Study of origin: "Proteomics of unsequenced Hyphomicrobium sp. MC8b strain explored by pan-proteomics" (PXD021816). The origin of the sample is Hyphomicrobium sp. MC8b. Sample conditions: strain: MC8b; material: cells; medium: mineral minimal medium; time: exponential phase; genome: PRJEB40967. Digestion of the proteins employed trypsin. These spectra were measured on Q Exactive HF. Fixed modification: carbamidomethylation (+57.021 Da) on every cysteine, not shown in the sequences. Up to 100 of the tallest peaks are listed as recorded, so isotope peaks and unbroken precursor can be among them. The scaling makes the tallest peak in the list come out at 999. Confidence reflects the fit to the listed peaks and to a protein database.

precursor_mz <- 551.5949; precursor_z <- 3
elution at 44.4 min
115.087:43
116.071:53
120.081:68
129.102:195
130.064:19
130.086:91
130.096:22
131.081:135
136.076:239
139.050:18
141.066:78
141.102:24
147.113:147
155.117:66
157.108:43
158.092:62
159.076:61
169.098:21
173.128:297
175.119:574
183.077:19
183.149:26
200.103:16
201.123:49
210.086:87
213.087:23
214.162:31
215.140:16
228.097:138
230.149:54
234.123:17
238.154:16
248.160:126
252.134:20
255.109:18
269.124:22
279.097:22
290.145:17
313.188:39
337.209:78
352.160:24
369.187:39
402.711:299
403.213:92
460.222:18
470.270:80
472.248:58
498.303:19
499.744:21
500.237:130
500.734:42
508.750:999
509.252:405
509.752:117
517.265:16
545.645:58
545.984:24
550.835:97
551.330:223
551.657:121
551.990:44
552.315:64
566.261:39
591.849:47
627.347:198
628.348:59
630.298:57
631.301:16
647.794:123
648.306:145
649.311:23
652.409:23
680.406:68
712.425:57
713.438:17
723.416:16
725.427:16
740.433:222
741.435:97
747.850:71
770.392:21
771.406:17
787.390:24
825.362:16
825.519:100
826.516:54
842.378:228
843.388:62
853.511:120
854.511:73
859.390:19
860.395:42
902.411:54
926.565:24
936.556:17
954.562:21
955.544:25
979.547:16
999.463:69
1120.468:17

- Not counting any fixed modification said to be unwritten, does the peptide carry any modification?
  No modification to report.

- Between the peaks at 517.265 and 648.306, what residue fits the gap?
  The spacing comes out at 131.041. That corresponds to methionine (M), residue mass 131.040.

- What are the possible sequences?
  {"GTSIYDPDRMNLDR": "99%"}

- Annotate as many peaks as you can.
  y1 = 175.119 | y2 = 290.145 | y4 = 517.265 | y5 = 648.306 | y6++ = 402.711 | y7++ = 460.222 | y8++ = 508.750 | y9++ = 566.261 | y10++ = 647.794 | y12++ = 747.850 | b2 = 159.076 | y1-H2O = 157.108 | y1-NH3 = 158.092 | y4-NH3 = 500.237 | y5-H2O = 630.298 | y6-NH3 = 787.390 | y7-NH3 = 902.411 | y8-NH3 = 999.463 | y8-H2O++ = 499.744 | b2-H2O = 141.066 | b3-H2O = 228.097 | a2 = 131.081 | internal SI-CO = 173.128 | internal SI = 201.123 | internal DP = 213.087 | internal YD = 279.097 | internal PDR = 369.187 | imm(Y) = 136.076 | y6++ M+1 = 403.213 | y8++ M+1 = 509.252 | y8++ M+2 = 509.752 | y5-H2O M+1 = 631.301 | y5 M+1 = 649.311

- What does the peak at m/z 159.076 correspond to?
  m/z 159.076 is due to b2, that is, the first 2 residues (GT), charge 1+.